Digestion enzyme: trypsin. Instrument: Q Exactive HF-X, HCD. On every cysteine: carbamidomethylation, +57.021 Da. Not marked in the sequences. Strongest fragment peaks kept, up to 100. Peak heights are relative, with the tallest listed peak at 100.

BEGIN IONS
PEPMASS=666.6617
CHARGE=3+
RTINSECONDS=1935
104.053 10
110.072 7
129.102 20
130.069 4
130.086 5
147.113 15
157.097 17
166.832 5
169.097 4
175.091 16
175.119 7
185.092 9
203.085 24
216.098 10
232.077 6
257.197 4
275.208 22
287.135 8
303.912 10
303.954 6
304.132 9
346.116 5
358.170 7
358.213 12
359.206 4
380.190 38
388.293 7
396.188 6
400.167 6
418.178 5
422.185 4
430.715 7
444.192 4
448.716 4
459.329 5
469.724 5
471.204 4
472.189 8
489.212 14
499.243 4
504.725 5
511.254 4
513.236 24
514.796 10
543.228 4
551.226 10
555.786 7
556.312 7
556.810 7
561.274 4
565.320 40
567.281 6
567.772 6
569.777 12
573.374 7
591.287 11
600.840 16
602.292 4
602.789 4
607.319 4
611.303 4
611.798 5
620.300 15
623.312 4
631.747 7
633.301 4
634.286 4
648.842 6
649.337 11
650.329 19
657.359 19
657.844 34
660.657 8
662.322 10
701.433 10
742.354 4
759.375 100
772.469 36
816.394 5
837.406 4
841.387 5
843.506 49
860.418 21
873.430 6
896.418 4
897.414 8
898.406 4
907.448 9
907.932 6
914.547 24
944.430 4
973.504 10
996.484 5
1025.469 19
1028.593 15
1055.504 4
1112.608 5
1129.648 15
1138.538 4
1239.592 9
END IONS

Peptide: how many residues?
A total of 19 residues.

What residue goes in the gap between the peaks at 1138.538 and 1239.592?
The residue mass of threonine (T) is 101.048, which matches the gap of 101.054.

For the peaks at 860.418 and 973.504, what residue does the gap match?
The gap amounts to 113.086; the matching residue is leucine or isoleucine (L/I) at residue mass 113.084.

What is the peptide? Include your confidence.
  SPPREGSQGELTPANSQSR	0.99

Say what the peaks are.
157.097 [a2]; 175.119 [y1]; 185.092 [b2]; 287.135 [y5-18^2]; 380.190 [y7^2]; 430.715 [y8^2]; 448.716 [b9^2]; 504.725 [b10-17^2]; 513.236 [b10^2]; 567.281 [b5]; 569.777 [b11^2]; 591.287 [y5]; 611.303 [b12-18^2]; 620.300 [b12^2]; 660.657 [prec-18^3]; 662.322 [y6]; 742.354 [y7-17]; 759.375 [y7]; 860.418 [y8]; 896.418 [b9]; 907.448 [y17^2]; 973.504 [y9]; 1025.469 [b10]; 1138.538 [b11]; 1239.592 [b12]
Probable co-eluting peptide: MATNAAAQNAIKK [z=2] - 147.113 [y1]; 203.085 [b2]; 275.208 [y2]; 304.132 [b3]; 388.293 [y3]; 418.178 [b4]; 459.329 [y4]; 489.212 [b5]; 573.374 [y5]; 701.433 [y6]; 772.469 [y7]; 843.506 [y8]; 914.547 [y9]; 944.430 [b10]